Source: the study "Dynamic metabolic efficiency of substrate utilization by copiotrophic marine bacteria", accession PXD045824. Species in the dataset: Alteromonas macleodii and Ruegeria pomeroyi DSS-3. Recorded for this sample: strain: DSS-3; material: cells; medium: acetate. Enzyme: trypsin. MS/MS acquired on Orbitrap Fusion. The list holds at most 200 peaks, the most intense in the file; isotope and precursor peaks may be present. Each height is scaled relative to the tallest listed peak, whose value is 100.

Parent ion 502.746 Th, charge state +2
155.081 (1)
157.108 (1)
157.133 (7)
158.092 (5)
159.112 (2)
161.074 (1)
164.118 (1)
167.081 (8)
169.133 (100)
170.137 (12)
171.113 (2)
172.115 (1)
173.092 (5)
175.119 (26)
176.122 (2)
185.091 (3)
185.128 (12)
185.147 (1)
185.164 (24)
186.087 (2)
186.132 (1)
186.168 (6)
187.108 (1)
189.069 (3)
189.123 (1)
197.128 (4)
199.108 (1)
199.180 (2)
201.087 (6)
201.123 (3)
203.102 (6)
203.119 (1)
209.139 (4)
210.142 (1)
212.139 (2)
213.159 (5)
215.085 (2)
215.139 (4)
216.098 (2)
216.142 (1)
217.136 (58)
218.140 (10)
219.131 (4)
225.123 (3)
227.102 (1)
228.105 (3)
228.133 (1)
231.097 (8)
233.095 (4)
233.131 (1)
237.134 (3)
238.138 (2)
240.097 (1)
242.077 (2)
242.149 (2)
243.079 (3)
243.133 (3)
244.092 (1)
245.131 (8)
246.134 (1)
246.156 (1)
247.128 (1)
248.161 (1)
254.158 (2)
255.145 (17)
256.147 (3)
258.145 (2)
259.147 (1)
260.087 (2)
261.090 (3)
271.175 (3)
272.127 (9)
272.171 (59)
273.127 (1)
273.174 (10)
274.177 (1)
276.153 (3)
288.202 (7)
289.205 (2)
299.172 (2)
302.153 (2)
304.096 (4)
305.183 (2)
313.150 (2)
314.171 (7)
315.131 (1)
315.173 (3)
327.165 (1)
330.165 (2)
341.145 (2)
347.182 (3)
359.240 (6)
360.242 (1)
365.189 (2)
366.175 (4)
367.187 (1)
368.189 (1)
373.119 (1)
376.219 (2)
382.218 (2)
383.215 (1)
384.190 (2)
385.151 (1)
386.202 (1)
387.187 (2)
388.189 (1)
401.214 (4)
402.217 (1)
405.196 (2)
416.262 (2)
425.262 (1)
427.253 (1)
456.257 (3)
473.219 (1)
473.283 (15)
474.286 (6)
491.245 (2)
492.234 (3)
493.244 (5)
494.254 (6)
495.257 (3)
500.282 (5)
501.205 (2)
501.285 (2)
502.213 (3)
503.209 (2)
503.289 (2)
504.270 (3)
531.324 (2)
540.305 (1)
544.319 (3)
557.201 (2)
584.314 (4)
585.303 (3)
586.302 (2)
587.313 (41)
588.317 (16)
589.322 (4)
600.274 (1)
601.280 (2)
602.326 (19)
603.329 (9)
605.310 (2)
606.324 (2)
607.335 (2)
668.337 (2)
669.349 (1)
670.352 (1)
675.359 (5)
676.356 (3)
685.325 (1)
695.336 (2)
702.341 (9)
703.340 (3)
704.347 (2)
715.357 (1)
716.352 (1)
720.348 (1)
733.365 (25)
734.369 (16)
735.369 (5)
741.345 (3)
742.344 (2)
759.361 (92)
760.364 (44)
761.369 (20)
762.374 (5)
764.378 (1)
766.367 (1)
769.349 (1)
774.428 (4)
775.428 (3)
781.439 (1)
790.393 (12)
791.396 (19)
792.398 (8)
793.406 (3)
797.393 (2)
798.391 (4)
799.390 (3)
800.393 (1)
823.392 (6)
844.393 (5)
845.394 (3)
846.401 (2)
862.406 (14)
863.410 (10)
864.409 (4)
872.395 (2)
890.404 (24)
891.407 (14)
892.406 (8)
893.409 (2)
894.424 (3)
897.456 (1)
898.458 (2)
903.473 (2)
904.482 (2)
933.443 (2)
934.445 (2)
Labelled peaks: y1-H2O = 157.108, y1-NH3 = 158.092, y1 = 175.119, y1 isotope = 176.122, y2-NH3 = 271.175, b3 = 272.127, b3 isotope = 273.127, y2 = 288.202, y2 isotope = 289.205, y3 = 359.240, y3 isotope = 360.242, y6++ = 367.187, b4-H2O = 385.151, y4-NH3 = 456.257, y4 = 473.283, y4 isotope = 474.286, y5-H2O = 584.314, y5-NH3 = 585.303, y5-NH3 isotope = 586.302, y5 = 602.326, y5 isotope = 603.329, y6-H2O = 715.357, y6 = 733.365, y6 isotope = 734.369, y6 2nd isotope = 735.369, y7-H2O = 844.393, y7-H2O isotope = 845.394, y7-H2O 2nd isotope = 846.401, y7 = 862.406, y7 isotope = 863.410, y7 2nd isotope = 864.409, y8 = 933.443, y8 isotope = 934.445
Top hit: AAEMENALR
How sure: very high
Molecular formula: C40H69N13O15S
Cleavages seen: 8 of 8
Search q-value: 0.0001
Observed mass: 1003.477 Da